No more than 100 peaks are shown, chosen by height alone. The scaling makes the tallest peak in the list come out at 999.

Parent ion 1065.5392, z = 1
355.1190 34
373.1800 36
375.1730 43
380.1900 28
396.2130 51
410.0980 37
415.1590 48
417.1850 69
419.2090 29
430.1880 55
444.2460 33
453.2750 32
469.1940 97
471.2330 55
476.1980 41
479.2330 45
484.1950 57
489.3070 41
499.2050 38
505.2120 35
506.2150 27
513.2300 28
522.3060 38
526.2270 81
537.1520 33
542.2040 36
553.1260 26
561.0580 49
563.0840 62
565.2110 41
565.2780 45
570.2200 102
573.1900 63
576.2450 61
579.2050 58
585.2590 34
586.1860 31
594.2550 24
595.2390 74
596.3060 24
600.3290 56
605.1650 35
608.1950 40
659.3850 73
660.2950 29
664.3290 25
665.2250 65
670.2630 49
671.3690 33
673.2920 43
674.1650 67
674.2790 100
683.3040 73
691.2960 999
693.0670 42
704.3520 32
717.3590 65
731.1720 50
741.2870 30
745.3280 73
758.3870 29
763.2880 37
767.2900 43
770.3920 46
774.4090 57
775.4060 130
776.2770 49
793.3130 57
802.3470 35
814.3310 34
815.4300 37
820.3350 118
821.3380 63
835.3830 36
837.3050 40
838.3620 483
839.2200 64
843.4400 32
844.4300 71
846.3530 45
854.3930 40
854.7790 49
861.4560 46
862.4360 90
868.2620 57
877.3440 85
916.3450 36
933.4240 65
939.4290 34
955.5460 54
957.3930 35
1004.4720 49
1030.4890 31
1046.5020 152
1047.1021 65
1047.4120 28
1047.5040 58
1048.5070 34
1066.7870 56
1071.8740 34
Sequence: KVFPQSSSW 98%
Modified residues: none | Calculated monoisotopic mass: 1064.5291 Da | Mass error: +2.7 ppm | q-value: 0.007 | Taxon: Homo sapiens | Measured neutral mass: 1064.532 Da | Order taken from the database: K1-V2
Fragment annotation: internal FPQ 373.18, y5-H2O 576.25, y5 594.26, b5 600.33, y6-H2O 673.29, y6-NH3 674.28, y6 691.30, b7 774.41, y7-H2O 820.34, y7-H2O M+1 821.34, y7 838.36, b8-H2O 843.44, b8-NH3 844.43, b8 861.46

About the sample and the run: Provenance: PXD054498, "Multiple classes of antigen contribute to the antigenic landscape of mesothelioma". Taxonomy: Homo sapiens. Experimental condition: material: pleural effusion cells; clinical group: epithelioid malignant pleural mesothelioma; extract: HLA class I peptides (W6/32 immunoprecipitation). Which protease was used? None; the peptides were measured undigested. Data were collected on Bruker Daltonics timsTOF series.